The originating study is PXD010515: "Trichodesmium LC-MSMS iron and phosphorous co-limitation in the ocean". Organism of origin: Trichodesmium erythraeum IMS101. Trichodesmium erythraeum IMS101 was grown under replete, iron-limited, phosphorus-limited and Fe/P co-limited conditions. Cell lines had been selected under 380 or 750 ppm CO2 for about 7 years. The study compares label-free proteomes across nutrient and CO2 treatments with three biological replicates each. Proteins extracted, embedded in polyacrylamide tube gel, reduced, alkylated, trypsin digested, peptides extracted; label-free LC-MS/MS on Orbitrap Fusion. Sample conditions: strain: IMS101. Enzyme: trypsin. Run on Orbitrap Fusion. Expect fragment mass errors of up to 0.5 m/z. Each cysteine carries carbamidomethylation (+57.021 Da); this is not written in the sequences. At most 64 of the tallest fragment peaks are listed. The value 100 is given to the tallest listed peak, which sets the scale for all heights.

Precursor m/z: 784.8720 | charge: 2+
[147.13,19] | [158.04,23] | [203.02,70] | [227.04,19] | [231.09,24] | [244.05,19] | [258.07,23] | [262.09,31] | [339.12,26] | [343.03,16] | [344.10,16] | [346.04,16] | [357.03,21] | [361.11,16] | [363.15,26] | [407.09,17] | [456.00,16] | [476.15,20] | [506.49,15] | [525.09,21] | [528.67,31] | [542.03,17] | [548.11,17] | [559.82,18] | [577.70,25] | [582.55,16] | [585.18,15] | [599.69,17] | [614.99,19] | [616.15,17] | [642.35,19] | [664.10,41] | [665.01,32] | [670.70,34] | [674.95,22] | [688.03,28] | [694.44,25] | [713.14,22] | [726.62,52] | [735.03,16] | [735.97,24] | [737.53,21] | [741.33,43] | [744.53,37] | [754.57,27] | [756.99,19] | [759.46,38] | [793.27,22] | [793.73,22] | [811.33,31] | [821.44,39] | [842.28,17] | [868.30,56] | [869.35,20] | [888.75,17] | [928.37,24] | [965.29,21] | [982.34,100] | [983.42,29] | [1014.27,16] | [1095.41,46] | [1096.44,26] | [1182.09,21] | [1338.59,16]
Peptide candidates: {"MVDQLNGFSSEVSR": "99%"}
Formula: C65H105N19O24S
Matched intensity: 36%
Bond coverage: 9 of 13
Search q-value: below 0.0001
Protein: Methyl-accepting chemotaxis sensory transducer (Tery_4229, Q10WZ4)
Neutral mass: 1567.729 Da
Order not fixed by the main ion series: M1-V2, S9-E11, S13-R14
Identified fragments: 262.09 y_2 | 361.11 y_3 | 664.10 y_6 | 811.33 y_7 | 868.30 y_8 | 982.34 y_9 | 1095.41 y_10 | 548.11 y_10++ | 1338.59 y_12 | 231.09 b_2 | 346.04 b_3 | 158.04 y_1-NH3 | 244.05 y_2-H2O | 793.27 y_7-H2O | 203.02 a_2 | 869.35 y_8 M+1 | 983.42 y_9 M+1 | 1096.44 y_10 M+1